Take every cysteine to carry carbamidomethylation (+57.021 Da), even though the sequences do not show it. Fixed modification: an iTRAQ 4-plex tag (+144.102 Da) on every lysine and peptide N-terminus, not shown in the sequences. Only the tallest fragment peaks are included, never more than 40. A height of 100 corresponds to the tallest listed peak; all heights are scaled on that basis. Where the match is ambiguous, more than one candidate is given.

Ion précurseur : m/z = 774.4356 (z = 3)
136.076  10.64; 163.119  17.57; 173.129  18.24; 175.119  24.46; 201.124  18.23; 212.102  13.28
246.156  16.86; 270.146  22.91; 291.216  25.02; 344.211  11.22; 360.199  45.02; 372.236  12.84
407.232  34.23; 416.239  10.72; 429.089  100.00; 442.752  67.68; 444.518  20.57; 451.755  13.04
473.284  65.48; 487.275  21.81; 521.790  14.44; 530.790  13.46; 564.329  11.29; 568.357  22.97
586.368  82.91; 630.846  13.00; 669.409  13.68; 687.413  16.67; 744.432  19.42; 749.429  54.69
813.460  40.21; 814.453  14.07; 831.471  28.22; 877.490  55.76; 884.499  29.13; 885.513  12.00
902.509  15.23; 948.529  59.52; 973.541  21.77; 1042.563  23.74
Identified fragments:
175.12 → y1 +R
246.16 → y2 +A
360.20 → y3 +N
749.43 → y6 +YLI
877.49 → y7 +Q
948.53 → y8 +A
372.24 → b2 +QV
473.28 → b3 +T
586.37 → b4 +I
687.41 → b5 +T
744.43 → b6 +G
831.47 → b7 +S
902.51 → b8 +A
973.54 → b9 +A
568.36 → b4-H2O
669.41 → b5-H2O
813.46 → b7-H2O
814.45 → b7-NH3
884.50 → b8-H2O
1042.56 → b10-H2O
173.13 → int(VT-CO)
201.12 → int(VT)
136.08 → immonium Y
Match: QVTITGSAASISLAQYLINAR
Est. probability: 99%
Elemental formula: C99[13C]3H173N28[15N]O32 | Calculated mass: 2320.2872 Da | Share of listed intensity explained: 63% | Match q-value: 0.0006 | Species: Homo sapiens | Precursor neutral mass: 2320.285 Da | Stretches of unproven order: Q1-V2, S10-L13, Y16-I18

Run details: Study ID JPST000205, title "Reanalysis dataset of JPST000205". Sampled organism(s): Homo sapiens. Sample conditions: strain: HCT116; material: cells; health: colorectal cancer; itraq mix: metastatic clone (116, 117) vs non-metastatic parent clone (114, 115). Protein digestion was performed with trypsin. Run on LTQ Orbitrap Velos.